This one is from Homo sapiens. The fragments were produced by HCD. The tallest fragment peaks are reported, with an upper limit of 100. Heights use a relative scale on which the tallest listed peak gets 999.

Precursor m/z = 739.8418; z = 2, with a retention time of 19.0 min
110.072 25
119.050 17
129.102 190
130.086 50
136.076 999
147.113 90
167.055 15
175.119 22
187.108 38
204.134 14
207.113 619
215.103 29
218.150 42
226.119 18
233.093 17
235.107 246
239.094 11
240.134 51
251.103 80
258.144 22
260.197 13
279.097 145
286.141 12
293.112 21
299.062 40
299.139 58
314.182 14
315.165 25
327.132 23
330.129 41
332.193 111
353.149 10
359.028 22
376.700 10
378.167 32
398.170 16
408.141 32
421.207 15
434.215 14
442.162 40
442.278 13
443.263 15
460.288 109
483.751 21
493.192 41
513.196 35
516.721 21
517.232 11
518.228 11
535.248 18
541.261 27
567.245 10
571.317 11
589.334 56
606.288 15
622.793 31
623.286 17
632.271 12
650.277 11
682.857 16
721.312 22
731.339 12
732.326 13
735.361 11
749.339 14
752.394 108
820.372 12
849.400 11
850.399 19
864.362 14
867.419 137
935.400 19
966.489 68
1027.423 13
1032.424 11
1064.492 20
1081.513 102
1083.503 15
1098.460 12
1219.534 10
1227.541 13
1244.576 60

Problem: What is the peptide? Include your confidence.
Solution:
1. AYYDVDYEKNAK (confidence 0.99)

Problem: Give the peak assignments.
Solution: {"136.076": "immonium Y", "207.113": "a2", "235.107": "b2", "129.102": "y1-H2O", "279.097": "internal YD", "867.419": "y7", "332.193": "y3", "460.288": "y4", "752.394": "y6", "1081.513": "y9", "147.113": "y1", "251.103": "internal YD-CO", "966.489": "y8", "1244.576": "y10", "299.139": "internal YY-CO", "589.334": "y5", "240.134": "internal EK-H2O", "130.086": "y1-NH3", "218.150": "y2", "493.192": "internal YDVD", "330.129": "internal DVD", "442.162": "internal YYD", "187.108": "internal DV-CO", "513.196": "b4", "408.141": "internal DYE", "378.167": "internal YDV", "622.793": "y10 2+", "215.103": "internal DV", "541.261": "y9 2+", "315.165": "y3-NH3", "327.132": "internal YY", "258.144": "internal EK", "483.751": "y8 2+", "293.112": "internal YE", "1064.492": "y9-NH3", "850.399": "y7-NH3", "535.248": "internal YEKN", "398.170": "b3", "443.263": "y4-NH3", "421.207": "internal YEK", "314.182": "y3-H2O", "434.215": "y7 2+", "1227.541": "y10-NH3", "442.278": "y4-H2O", "735.361": "y6-NH3", "571.317": "y5-H2O", "376.700": "y6 2+"}

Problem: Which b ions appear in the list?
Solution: b2, b3 and b4.